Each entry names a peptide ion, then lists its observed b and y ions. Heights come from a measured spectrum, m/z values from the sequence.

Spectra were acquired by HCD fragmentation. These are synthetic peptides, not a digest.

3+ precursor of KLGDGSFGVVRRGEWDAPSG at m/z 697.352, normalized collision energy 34
[163.071,5.0%] <y2>
[242.186,14.6%] <b2>
[260.124,78.6%] <y3>
[299.208,2.7%] <b3>
[331.161,16.2%] <y4>
[414.235,6.5%] <b4>
[565.771,0.6%] <y10^2>
[615.305,0.8%] <y11^2>
[632.267,1.1%] <y6>
[636.862,0.6%] <b12^2>
[664.839,2.0%] <y12^2>
[693.350,2.7%] <y13^2>
[705.357,0.8%] <b7>
[729.894,1.6%] <b14^2>
[766.884,3.5%] <y14^2>
[810.400,2.7%] <y15^2>
[822.934,0.8%] <b15^2>
[838.911,63.0%] <y16^2>
[861.446,0.8%] <b9>
[880.447,16.0%] <b16^2>
[896.424,8.2%] <y17^2>
[915.966,5.9%] <b17^2>
[924.935,100.0%] <y18^2>
[974.433,1.5%] <y9>
[981.477,71.6%] <y19^2>

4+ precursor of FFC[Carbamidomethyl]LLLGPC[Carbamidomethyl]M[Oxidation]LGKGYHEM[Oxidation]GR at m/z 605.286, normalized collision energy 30
[295.144,25.3%] <b2>
[323.142,3.5%] <y5^2>
[433.185,5.6%] <y7^2>
[455.175,33.3%] <b3>
[523.232,52.3%] <y13^3>
[525.743,10.8%] <y9^2>
[542.239,100.0%] <y14^3>
[568.259,10.9%] <b4>
[579.934,75.5%] <y15^3>
[582.285,11.0%] <y10^2>
[617.629,22.4%] <y16^3>
[655.323,12.2%] <y17^3>
[655.803,6.6%] <y11^2>
[681.343,12.7%] <b5>
[708.667,12.2%] <y18^3>
[735.818,7.0%] <y12^2>
[784.344,25.4%] <y13^2>
[812.855,92.8%] <y14^2>
[851.448,8.7%] <b7>
[865.362,6.8%] <y7>
[869.397,47.3%] <y15^2>
[925.939,26.0%] <y16^2>
[1050.479,5.2%] <y9>

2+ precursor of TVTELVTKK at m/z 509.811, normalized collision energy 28
[147.113,52.3%] <y1>
[201.123,100.0%] <b2>
[275.208,7.5%] <y2>
[302.171,8.0%] <b3>
[376.255,13.0%] <y3>
[409.753,15.5%] <y7^2>
[431.214,5.5%] <b4>
[475.324,11.1%] <y4>
[544.298,7.7%] <b5>
[588.408,15.8%] <y5>
[717.451,16.0%] <y6>
[818.498,88.2%] <y7>

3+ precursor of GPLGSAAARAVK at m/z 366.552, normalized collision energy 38
[147.113,37.4%] <y1>
[155.081,100.0%] <b2>
[246.181,7.5%] <y2>
[268.166,4.2%] <b3>
[272.682,0.9%] <y5^2>
[308.200,9.6%] <y6^2>
[317.218,7.2%] <y3>
[343.719,15.5%] <y7^2>
[387.235,10.4%] <y8^2>
[415.746,8.4%] <y9^2>
[473.319,8.5%] <y4>
[544.357,37.4%] <y5>
[615.394,72.9%] <y6>
[686.431,37.3%] <y7>
[773.463,14.1%] <y8>
[830.484,37.8%] <y9>
[943.568,0.6%] <y10>

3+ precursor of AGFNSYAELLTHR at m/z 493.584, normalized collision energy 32
[129.066,26.5%] <b2>
[156.593,1.8%] <y2^2>
[175.119,37.4%] <y1>
[207.116,13.5%] <y3^2>
[263.658,7.0%] <y4^2>
[276.134,7.9%] <b3>
[312.178,31.0%] <y2>
[320.200,7.7%] <y5^2>
[384.722,7.0%] <y6^2>
[390.177,3.4%] <b4>
[413.226,100.0%] <y3>
[420.240,20.6%] <y7^2>
[477.209,3.8%] <b5>
[501.772,20.4%] <y8^2>
[526.310,85.4%] <y4>
[545.288,33.1%] <y9^2>
[602.309,30.6%] <y10^2>
[639.394,63.8%] <y5>
[640.273,2.1%] <b6>
[675.844,6.1%] <y11^2>
[704.354,10.5%] <y12^2>
[711.310,1.2%] <b7>
[768.436,57.5%] <y6>
[839.473,82.0%] <y7>
[1002.537,24.1%] <y8>
[1089.569,15.9%] <y9>
[1203.612,3.9%] <y10>

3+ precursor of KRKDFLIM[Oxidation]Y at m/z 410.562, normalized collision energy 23
[182.081,48.6%] <y1>
[264.666,2.2%] <b4^2>
[285.203,0.5%] <b2>
[329.117,5.2%] <y2>
[394.742,4.8%] <b6^2>
[451.285,59.4%] <b7^2>
[524.802,100.0%] <b8^2>
[788.478,2.5%] <b6>

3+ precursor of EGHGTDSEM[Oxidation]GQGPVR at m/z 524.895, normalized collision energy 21
[175.119,15.5%] <y1>
[186.124,2.2%] <y3^2>
[214.634,2.2%] <y4^2>
[274.187,1.1%] <y2>
[278.664,5.5%] <y5^2>
[307.174,8.6%] <y6^2>
[324.130,2.4%] <b3>
[371.240,17.5%] <y3>
[380.692,60.2%] <y7^2>
[407.154,18.5%] <b8^2>
[428.262,100.0%] <y4>
[445.213,6.4%] <y8^2>
[480.672,65.8%] <b9^2>
[482.199,2.1%] <b5>
[488.729,5.0%] <y9^2>
[509.183,19.5%] <b10^2>
[556.320,19.6%] <y5>
[573.212,41.0%] <b11^2>
[597.226,7.9%] <b6>
[601.723,14.0%] <b12^2>
[613.342,84.0%] <y6>
[625.278,1.3%] <y12^2>
[650.249,1.1%] <b13^2>
[684.258,9.4%] <b7>
[699.783,8.4%] <b14^2>
[760.377,21.1%] <y7>
[813.301,39.6%] <b8>
[960.336,6.9%] <b9>
[1017.358,4.7%] <b10>
[1145.416,1.4%] <b11>

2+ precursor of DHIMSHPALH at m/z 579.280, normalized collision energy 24
[156.077,100.0%] <y1>
[253.093,39.8%] <b2>
[269.161,8.7%] <y2>
[366.177,29.3%] <b3>
[437.251,17.7%] <y4>
[521.766,18.7%] <y9^2>
[661.342,14.5%] <y6>
[792.382,23.5%] <y7>
[905.466,23.6%] <y8>
[1002.483,20.2%] <b9>

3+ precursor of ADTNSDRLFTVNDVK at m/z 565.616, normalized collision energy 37
[147.113,68.8%] <y1>
[187.071,47.3%] <b2>
[246.181,100.0%] <y2>
[288.119,3.0%] <b3>
[361.208,15.5%] <y3>
[475.251,24.2%] <y4>
[546.314,8.4%] <y9^2>
[603.828,4.8%] <y10^2>
[647.344,20.7%] <y11^2>
[675.367,28.6%] <y6>
[704.365,16.4%] <y12^2>
[754.889,15.2%] <y13^2>
[760.322,10.0%] <b7>
[812.402,9.2%] <y14^2>
[822.436,9.4%] <y7>
[873.406,2.4%] <b8>
[1220.591,2.0%] <b11>

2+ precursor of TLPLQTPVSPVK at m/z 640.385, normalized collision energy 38
[147.113,47.9%] <y1>
[215.139,31.3%] <b2>
[246.181,7.3%] <y2>
[312.192,5.2%] <b3>
[313.697,6.9%] <y6^2>
[343.234,67.5%] <y3>
[430.266,51.8%] <y4>
[529.334,3.2%] <y5>
[533.319,15.5%] <y10^2>
[626.387,100.0%] <y6>
[727.435,56.5%] <y7>
[855.493,47.4%] <y8>
[968.578,33.9%] <y9>
[1065.630,41.3%] <y10>

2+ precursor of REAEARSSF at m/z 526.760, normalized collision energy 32
[166.086,50.7%] <y1>
[253.118,20.8%] <y2>
[286.151,11.6%] <b2>
[357.188,52.1%] <b3>
[400.704,22.7%] <b7^2>
[444.220,31.4%] <b8^2>
[486.231,81.1%] <b4>
[557.268,30.4%] <b5>
[567.289,100.0%] <y5>
[696.331,55.2%] <y6>
[767.368,48.7%] <y7>
[896.411,72.2%] <y8>

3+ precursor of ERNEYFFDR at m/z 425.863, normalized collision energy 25
[175.119,19.7%] <y1>
[219.111,6.2%] <y3^2>
[265.122,3.0%] <b4^2>
[286.151,1.8%] <b2>
[290.146,16.7%] <y2>
[292.645,11.2%] <y4^2>
[346.654,2.3%] <b5^2>
[374.177,0.7%] <y5^2>
[400.194,6.0%] <b3>
[420.188,3.0%] <b6^2>
[437.214,100.0%] <y3>
[529.237,76.1%] <b4>
[573.770,0.5%] <y8^2>
[584.283,92.9%] <y4>
[692.300,47.8%] <b5>
[747.346,6.4%] <y5>
[839.368,5.9%] <b6>